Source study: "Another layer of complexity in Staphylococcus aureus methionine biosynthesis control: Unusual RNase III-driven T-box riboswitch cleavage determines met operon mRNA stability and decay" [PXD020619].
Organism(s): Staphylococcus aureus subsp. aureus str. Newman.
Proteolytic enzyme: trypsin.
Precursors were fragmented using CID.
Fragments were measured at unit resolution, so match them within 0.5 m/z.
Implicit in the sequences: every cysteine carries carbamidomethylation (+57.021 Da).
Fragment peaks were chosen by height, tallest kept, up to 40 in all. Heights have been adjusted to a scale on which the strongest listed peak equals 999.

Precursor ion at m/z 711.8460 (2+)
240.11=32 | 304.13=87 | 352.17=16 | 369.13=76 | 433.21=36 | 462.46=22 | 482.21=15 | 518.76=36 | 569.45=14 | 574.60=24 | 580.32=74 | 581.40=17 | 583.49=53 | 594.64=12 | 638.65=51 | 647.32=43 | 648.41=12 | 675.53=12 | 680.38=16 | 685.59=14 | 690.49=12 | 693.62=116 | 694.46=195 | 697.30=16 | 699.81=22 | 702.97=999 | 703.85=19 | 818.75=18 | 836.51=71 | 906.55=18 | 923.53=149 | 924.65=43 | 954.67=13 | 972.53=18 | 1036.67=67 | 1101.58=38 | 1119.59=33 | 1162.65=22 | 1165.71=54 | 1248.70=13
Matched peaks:
304.13,y2 +ER
433.21,y3 +E
580.32,y4 +F
836.51,y6 +QK
923.53,y7 +S
462.46,y7(2+)
1036.67,y8 +L
518.76,y8(2+)
1165.71,y9 +E
583.49,y9(2+)
647.32,y10(2+) +Q
1119.59,b9
240.11,b2-H2O
369.13,b3-H2O
972.53,b8-H2O
1101.58,b9-H2O
702.97,prec-H2O(2+)
581.40,y4+i
924.65,y7+i
Best candidate: EQELSQKFEER
Probability correct: 99%
Modifications: none
Monoisotopic mass: 1421.6787 Da
Bonds covered: 8 of 10
Precursor neutral mass: 1421.677 Da
Order not fixed by the main ion series: Q6-K7, E10-R11